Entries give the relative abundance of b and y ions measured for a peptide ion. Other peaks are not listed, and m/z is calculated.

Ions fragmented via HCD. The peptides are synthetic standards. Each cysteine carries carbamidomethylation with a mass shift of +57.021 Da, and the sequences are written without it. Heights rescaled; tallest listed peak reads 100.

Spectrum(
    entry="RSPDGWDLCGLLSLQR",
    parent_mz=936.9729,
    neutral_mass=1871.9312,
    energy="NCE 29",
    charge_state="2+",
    mass_to_charge=np.array([175.1190, 244.1404, 341.1932, 456.2201, 503.2936, 699.3209, 729.3457, 814.3478, 849.9171, 946.5139, 1059.5979, 1174.6249, 1370.6521, 1417.7256, 1698.8268, 1716.8374]),
    i=np.array([21, 8, 3, 100, 5, 6, 4, 53, 3, 3, 57, 3, 6, 65, 7, 5]),
    label=["y1", "b2", "b3", "b4", "y4", "b6", "b13(2+)", "b7", "b15(2+)", "y8", "y9", "y10", "b12", "y12", "b15", "y15"]
)

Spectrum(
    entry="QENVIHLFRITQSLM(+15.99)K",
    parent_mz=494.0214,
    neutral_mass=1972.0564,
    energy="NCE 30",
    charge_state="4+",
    mass_to_charge=np.array([147.1128, 258.1085, 294.1482, 407.2323, 463.9272, 493.9404, 496.7815, 501.6219, 522.9511, 534.6447, 570.3157, 572.6590, 609.6576, 615.6732, 622.3229, 626.8577, 695.3872, 723.3705, 740.4070, 751.9292, 801.4634]),
    i=np.array([29, 4, 17, 4, 75, 3, 2, 55, 7, 23, 47, 31, 22, 11, 8, 100, 88, 8, 3, 37, 10]),
    label=["y1", "b2", "y2", "y3", "y11(3+)", "b12(3+)", "y8(2+)", "y12(3+)", "b13(3+)", "y13(3+)", "y9(2+)", "y14(3+)", "b15(3+)", "y15(3+)", "y5", "y10(2+)", "y11(2+)", "y6", "b12(2+)", "y12(2+)", "y13(2+)"]
)

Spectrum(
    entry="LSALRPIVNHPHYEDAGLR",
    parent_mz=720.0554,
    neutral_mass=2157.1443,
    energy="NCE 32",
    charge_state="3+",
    mass_to_charge=np.array([175.1190, 201.1234, 272.1605, 345.2245, 416.2616, 480.7303, 482.8005, 529.2567, 531.2885, 541.3456, 551.3300, 597.7861, 660.3311, 668.3859, 704.3419, 749.9175, 809.4102, 814.4388, 823.3945, 850.5509, 871.9523, 907.4708, 935.9816, 960.4534, 964.5938, 979.5214, 992.5236, 1023.0374, 1057.5061, 1101.6527]),
    i=np.array([16, 7, 2, 2, 53, 35, 3, 100, 7, 8, 15, 4, 17, 13, 3, 3, 17, 4, 56, 6, 24, 2, 9, 25, 45, 2, 4, 5, 45, 74]),
    label=["y1", "b2", "b3", "y3", "y4", "y8(2+)", "b9(2+)", "y9(2+)", "y5", "b5", "b10(2+)", "y10(2+)", "y6", "b12(2+)", "y12(2+)", "b13(2+)", "y14(2+)", "b14(2+)", "y7", "b8", "b15(2+)", "b16(2+)", "b17(2+)", "y8", "b9", "y17(2+)", "b18(2+)", "y18(2+)", "y9", "b10"]
)

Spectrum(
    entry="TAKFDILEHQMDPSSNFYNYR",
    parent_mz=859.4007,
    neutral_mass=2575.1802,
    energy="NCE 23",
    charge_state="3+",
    mass_to_charge=np.array([175.1190, 301.1870, 448.2554, 528.2797, 574.2620, 592.3090, 615.2885, 657.8292, 715.3427, 762.3569, 789.4505, 807.3851, 829.8544, 850.9011, 876.3999, 894.3757, 950.9178, 1007.4598, 1050.4640, 1064.9733, 1138.5074, 1147.5167, 1202.5549, 1262.5437, 1393.5841, 1429.6780]),
    i=np.array([16, 7, 14, 18, 36, 33, 16, 12, 100, 21, 8, 8, 22, 71, 9, 12, 10, 8, 9, 25, 50, 94, 7, 19, 14, 16]),
    label=["y1", "b3", "b4", "b9(2+)", "y9(2+)", "b10(2+)", "y4", "b11(2+)", "b12(2+)", "y5", "b7", "b14(2+)", "y13(2+)", "b15(2+)", "y6", "y14(2+)", "y15(2+)", "y16(2+)", "y8", "y17(2+)", "y18(2+)", "y9", "y19(2+)", "y10", "y11", "b12"]
)

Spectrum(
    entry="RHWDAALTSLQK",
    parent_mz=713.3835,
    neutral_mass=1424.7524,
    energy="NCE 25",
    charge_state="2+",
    mass_to_charge=np.array([147.1128, 275.1714, 475.2875, 476.2434, 519.7594, 595.2736, 640.3307, 831.4935, 850.4318, 951.4796, 1038.5116, 1151.5956, 1279.6542]),
    i=np.array([84, 43, 17, 14, 14, 85, 56, 74, 42, 24, 37, 100, 62]),
    label=["y1", "y2", "y4", "b8(2+)", "b9(2+)", "b4", "b11(2+)", "y8", "b7", "b8", "b9", "b10", "b11"]
)

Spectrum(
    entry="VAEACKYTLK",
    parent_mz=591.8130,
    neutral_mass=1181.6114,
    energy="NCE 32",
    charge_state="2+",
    mass_to_charge=np.array([147.1128, 171.1128, 260.1969, 300.1554, 361.2445, 371.1925, 406.7204, 442.2390, 462.2182, 506.7602, 518.7603, 524.3079, 531.2231, 542.2788, 652.4028, 659.3181, 812.4335, 822.3815, 883.4706, 923.4291, 1012.5132, 1036.5132, 1083.5503]),
    i=np.array([40, 80, 14, 25, 14, 6, 7, 25, 1, 40, 1, 22, 3, 100, 17, 3, 35, 6, 54, 8, 50, 4, 24]),
    label=["y1", "b2", "y2", "b3", "y3", "b4", "y6(2+)", "y7(2+)", "b8(2+)", "y8(2+)", "b9(2+)", "y4", "b5", "y9(2+)", "y5", "b6", "y6", "b7", "y7", "b8", "y8", "b9", "y9"]
)

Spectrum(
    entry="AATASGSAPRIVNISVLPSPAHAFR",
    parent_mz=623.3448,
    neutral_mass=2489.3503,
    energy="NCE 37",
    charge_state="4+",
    mass_to_charge=np.array([143.0815, 175.1190, 244.1292, 265.6453, 301.1639, 315.1663, 322.1874, 349.6903, 402.1983, 441.7327, 498.2747, 530.2834, 541.8013, 591.3250, 601.3205, 655.3647, 698.3733, 785.4053, 882.4581, 937.5416, 995.5421, 1082.5953, 1088.6029, 1094.6106, 1181.6426]),
    i=np.array([12, 4, 11, 5, 2, 3, 2, 22, 1, 17, 7, 7, 2, 1, 6, 1, 25, 13, 100, 1, 14, 4, 1, 5, 7]),
    label=["b2", "y1", "b3", "y4(2+)", "y5(2+)", "b4", "y2", "y6(2+)", "b5", "y8(2+)", "y9(2+)", "y4", "b12(2+)", "y11(2+)", "y5", "b14(2+)", "y6", "y7", "y8", "y17(2+)", "y9", "b12", "y21(2+)", "y10", "y11"]
)

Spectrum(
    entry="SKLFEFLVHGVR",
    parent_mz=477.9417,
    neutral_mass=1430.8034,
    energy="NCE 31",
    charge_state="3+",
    mass_to_charge=np.array([175.1190, 216.1343, 234.6375, 274.1874, 284.1717, 303.1683, 329.2183, 331.2088, 340.7137, 414.2480, 468.2677, 476.2867, 478.7693, 551.3082, 552.3035, 567.3362, 605.3293, 608.8455, 680.4202, 752.3978, 827.4886, 865.4818, 956.5312, 964.5502, 1103.5996]),
    i=np.array([12, 43, 37, 3, 12, 1, 19, 49, 6, 26, 100, 3, 15, 1, 44, 75, 7, 32, 41, 12, 52, 9, 46, 3, 8]),
    label=["y1", "b2", "y4(2+)", "y2", "y5(2+)", "b5(2+)", "b3", "y3", "y6(2+)", "y7(2+)", "y4", "b4", "y8(2+)", "b9(2+)", "y9(2+)", "y5", "b5", "y10(2+)", "y6", "b6", "y7", "b7", "y8", "b8", "y9"]
)

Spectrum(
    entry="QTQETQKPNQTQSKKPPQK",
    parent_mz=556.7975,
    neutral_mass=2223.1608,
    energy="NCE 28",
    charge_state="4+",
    mass_to_charge=np.array([230.1135, 460.9247, 469.2769, 503.6230, 546.3091, 579.9917, 623.0059, 665.6921, 690.8834, 754.9308, 818.9601]),
    i=np.array([32, 3, 2, 4, 4, 15, 17, 100, 19, 2, 2]),
    label=["b2", "y12(3+)", "y4", "y13(3+)", "y14(3+)", "y15(3+)", "y16(3+)", "y17(3+)", "y12(2+)", "y13(2+)", "y14(2+)"]
)

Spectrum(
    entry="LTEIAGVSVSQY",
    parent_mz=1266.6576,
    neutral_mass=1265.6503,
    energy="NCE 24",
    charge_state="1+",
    mass_to_charge=np.array([215.1390, 310.1397, 344.1816, 397.1718, 457.2657, 496.2402, 528.3028, 583.2722, 585.3243, 682.3406, 684.3926, 739.3621, 771.4247, 810.3992, 870.4931, 923.4833, 957.5251, 1052.5259, 1085.5837, 1153.5735]),
    i=np.array([1, 3, 3, 7, 3, 2, 7, 17, 11, 9, 100, 40, 32, 33, 35, 10, 23, 6, 28, 1]),
    label=["b2", "y2", "b3", "y3", "b4", "y4", "b5", "y5", "b6", "y6", "b7", "y7", "b8", "y8", "b9", "y9", "b10", "y10", "b11", "y11"]
)

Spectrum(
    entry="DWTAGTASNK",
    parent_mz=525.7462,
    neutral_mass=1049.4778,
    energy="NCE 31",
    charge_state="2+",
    mass_to_charge=np.array([147.1128, 261.1557, 302.1135, 348.1878, 403.1612, 577.2940, 648.3311, 749.3788]),
    i=np.array([13, 12, 42, 11, 10, 67, 57, 100]),
    label=["y1", "y2", "b2", "y3", "b3", "y6", "y7", "y8"]
)

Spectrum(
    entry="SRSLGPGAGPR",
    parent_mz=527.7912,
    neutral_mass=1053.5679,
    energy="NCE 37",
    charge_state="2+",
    mass_to_charge=np.array([175.1190, 229.1295, 244.1404, 272.1717, 277.6559, 306.1666, 328.1797, 329.1932, 331.1725, 363.6983, 392.2090, 400.2303, 444.2565, 457.2518, 484.2752, 501.2780, 554.3045, 598.3307, 611.3260, 655.3522, 724.4100, 726.3893, 783.4108, 811.4421, 880.4636]),
    i=np.array([19, 1, 24, 6, 10, 3, 3, 10, 11, 3, 2, 5, 7, 8, 8, 21, 47, 2, 88, 17, 38, 29, 48, 100, 9]),
    label=["y1", "y5(2+)", "b2", "y2", "y6(2+)", "y7(2+)", "b7(2+)", "y3", "b3", "b8(2+)", "b9(2+)", "y4", "b4", "y5", "y10(2+)", "b5", "y6", "b6", "y7", "b7", "y8", "b8", "b9", "y9", "b10"]
)

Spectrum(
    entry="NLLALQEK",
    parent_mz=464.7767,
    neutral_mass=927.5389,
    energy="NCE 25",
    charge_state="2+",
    mass_to_charge=np.array([228.1343, 276.1554, 341.2183, 351.2133, 404.2140, 407.7553, 412.2554, 517.2980, 525.3395, 588.3351, 701.4192, 814.5033]),
    i=np.array([31, 2, 16, 2, 4, 2, 3, 13, 1, 53, 100, 2]),
    label=["b2", "y2", "b3", "y6(2+)", "y3", "y7(2+)", "b4", "y4", "b5", "y5", "y6", "y7"]
)